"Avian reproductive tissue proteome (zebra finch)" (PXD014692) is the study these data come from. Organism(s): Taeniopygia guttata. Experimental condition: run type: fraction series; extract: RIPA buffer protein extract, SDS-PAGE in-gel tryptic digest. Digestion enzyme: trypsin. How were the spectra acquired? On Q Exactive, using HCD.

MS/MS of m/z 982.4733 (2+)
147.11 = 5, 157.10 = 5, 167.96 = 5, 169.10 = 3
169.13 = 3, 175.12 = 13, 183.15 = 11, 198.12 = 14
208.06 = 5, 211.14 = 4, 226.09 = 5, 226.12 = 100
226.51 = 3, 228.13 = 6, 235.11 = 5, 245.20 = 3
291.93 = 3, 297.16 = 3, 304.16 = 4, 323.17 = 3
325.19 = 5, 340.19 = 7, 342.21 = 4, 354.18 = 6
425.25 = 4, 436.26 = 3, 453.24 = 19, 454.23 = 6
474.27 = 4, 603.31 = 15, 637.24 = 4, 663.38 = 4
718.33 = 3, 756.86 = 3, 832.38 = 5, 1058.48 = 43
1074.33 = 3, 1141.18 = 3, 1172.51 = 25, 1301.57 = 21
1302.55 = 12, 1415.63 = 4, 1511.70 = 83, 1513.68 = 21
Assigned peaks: 226.12 = internal-PQ; 1511.70 = y13; 1058.48 = y9; 1172.51 = y10; 1301.57 = y11; 453.24 = b5; 603.31 = y5; 198.12 = internal-PQ-28; 175.12 = y1; 183.15 = internal-PI-28; 340.19 = internal-PIE; 228.13 = b3; 354.18 = internal-GAPQ; 325.19 = b4; 832.38 = y7; 157.10 = b2; 663.38 = b7; 474.27 = y4; 211.14 = internal-PI; 425.25 = a5; 304.16 = y2; 297.16 = internal-APQ; 718.33 = y6; 436.26 = internal-PQPI; 169.10 = internal-AP
Best hit: VGAPQPIENPENDEGLER, 99%
PTMs: none
Elemental formula: C82H130N24O32
Monoisotopic mass: 1962.9283 Da
Explained intensity: 80%
Bond coverage: 13 of 17
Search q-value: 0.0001
Neutral mass: 1962.932 Da
Residues whose order the peaks leave open: V1-G2, P6-I7, P10-E11, G15-L16